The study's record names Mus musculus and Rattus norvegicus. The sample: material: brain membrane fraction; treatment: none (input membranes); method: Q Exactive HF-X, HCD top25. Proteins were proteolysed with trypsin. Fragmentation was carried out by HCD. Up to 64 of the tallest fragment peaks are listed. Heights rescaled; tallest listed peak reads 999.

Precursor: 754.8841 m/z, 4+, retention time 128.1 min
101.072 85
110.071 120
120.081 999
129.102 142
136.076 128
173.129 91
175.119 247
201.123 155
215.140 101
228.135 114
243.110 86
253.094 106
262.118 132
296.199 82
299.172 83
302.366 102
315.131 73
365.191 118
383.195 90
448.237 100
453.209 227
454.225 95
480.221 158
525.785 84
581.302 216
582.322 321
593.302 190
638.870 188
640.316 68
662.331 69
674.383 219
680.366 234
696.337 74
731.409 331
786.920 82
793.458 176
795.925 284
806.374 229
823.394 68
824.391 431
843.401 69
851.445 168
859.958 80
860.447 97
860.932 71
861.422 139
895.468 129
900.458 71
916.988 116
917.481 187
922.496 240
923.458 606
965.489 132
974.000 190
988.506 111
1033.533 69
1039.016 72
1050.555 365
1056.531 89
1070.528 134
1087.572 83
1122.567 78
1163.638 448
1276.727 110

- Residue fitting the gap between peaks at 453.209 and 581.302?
  gap=128.093; residue=lysine (K); residue mass=128.095

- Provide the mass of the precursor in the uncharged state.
  Computed: 3015.507 Da. Method: (m/z − 1.00728) × 4.

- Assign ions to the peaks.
  175.119 y_1, 453.209 y_3, 581.302 y_4, 680.366 y_5, 793.458 y_6, 922.496 y_7, 1050.555 y_8, 525.785 y_8++, 1163.638 y_9, 582.322 y_9++, 1276.727 y_10, 638.870 y_10++, 674.383 y_11++, 731.409 y_12++, 795.925 y_13++, 859.958 y_14++, 916.988 y_15++, 974.000 y_16++, 228.135 b_2, 365.191 b_3, 480.221 b_4, 593.302 b_5, 824.391 b_8, 923.458 b_9, 1070.528 b_10, 1033.533 y_8-NH3, 786.920 y_13-H2O++, 851.445 y_14-NH3++, 965.489 y_16-NH3++, 662.331 b_6-H2O, 806.374 b_8-H2O, 1039.016 b_19-H2O++, 895.468 a_9, 173.129 internal LS-CO, 201.123 internal LS, 243.110 internal NQ, 253.094 internal HD, 262.118 internal FN, 299.172 internal NAI, 315.131 internal ENA, 101.072 immonium Q, 110.071 immonium H, 120.081 immonium F, 136.076 immonium Y, 860.447 y_14++ isotope, 917.481 y_15++ isotope

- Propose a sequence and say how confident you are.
  VQHDLSSGVFNNQENAIIQEIVKYDR
Confidence: secure, 99%

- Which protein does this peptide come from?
  Potassium/sodium hyperpolarization-activated cyclic nucleotide-gated channel 2 (Hcn2, O88703, Mus musculus), residues 647 to 672; number of other genes with the same peptide: 1.

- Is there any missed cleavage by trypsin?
  1: after K23.